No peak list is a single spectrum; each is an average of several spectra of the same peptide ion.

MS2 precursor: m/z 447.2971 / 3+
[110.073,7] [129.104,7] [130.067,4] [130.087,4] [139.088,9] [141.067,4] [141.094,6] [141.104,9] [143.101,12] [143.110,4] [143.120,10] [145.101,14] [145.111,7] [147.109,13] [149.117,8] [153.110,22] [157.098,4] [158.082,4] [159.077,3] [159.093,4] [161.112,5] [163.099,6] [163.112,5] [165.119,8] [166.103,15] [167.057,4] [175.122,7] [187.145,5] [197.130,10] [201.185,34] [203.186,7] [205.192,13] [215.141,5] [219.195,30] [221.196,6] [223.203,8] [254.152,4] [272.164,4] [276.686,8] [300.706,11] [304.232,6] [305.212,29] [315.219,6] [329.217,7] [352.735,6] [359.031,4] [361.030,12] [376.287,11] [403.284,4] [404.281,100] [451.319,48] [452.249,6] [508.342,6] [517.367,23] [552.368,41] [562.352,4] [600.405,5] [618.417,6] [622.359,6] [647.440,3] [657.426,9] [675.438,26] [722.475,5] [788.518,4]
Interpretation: [iTRAQ8plex]-VLTGLTK[iTRAQ8plex], 0.99
Modifications: an iTRAQ 8-plex tag on the N-terminus and an iTRAQ 8-plex tag on K7 | Explained intensity: 49% | Bonds covered: 6 of 6 | Protein match: Malonyl CoA-acyl carrier protein transacylase (fabD, P0AAI9) | Taxon: Escherichia coli | Residues whose order the peaks leave open: none
Peak annotations:
b1	404.281
y1	451.319
y2	552.368
intact tag	305.212
b4	675.438
b2	517.367
a1	376.287
int(LT-H2O)	197.130
b4-H2O	657.426
y2++	276.686
b3	618.417
y4-H2O++	352.735
int(LT)	215.141
int(LT-CO)	187.145
y4	722.475
b3-H2O	600.405
int(LTG)	272.164
int(LTG-H2O)	254.152
b5	788.518
int(TG-H2O)	141.067
int(TG)	159.077
y3-H2O	647.440

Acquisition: Organism(s): Escherichia coli. These are HCD spectra.